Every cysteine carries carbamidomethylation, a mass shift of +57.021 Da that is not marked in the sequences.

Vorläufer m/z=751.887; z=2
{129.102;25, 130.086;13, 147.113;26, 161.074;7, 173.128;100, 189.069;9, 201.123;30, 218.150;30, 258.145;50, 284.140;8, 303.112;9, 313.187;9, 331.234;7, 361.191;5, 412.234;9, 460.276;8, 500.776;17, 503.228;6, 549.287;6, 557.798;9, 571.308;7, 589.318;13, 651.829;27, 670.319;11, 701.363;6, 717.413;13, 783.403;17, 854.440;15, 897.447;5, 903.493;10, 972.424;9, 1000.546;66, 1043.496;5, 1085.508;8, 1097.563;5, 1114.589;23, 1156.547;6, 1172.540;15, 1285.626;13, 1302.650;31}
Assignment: TVGMNPWKEEIAK 0.99
Formula: C67H107N17O20S | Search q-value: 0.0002
Peak annotations: 129.102 y1-H2O+ | 130.086 y1-NH3+ | 147.113 y1+ | 161.074 GM-CO internal | 173.128 a2+ | 189.069 GM internal | 201.123 b2+ | 218.150 y2+ | 258.145 b3+ | 284.140 PW internal | 303.112 GMN internal | 331.234 y3+ | 412.234 PWK internal | 460.276 y4+ | 500.776 y8++ | 503.228 b5+ | 549.287 y9-NH3++ | 557.798 y9++ | 571.308 y5-H2O+ | 589.318 y5+ | 651.829 y11++ | 670.319 b12-NH3++ | 701.363 y12++ | 717.413 y6+ | 783.403 PWKEEI internal | 903.493 y7+ | 1000.546 y8+ | 1043.496 b9+ | 1097.563 y9-NH3+ | 1114.589 y9+ | 1172.540 b10+ | 1285.626 b11+ | 1302.650 y11+

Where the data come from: The proteins were cleaved with trypsin. Instrument and fragmentation method: Orbitrap Exploris 480, HCD.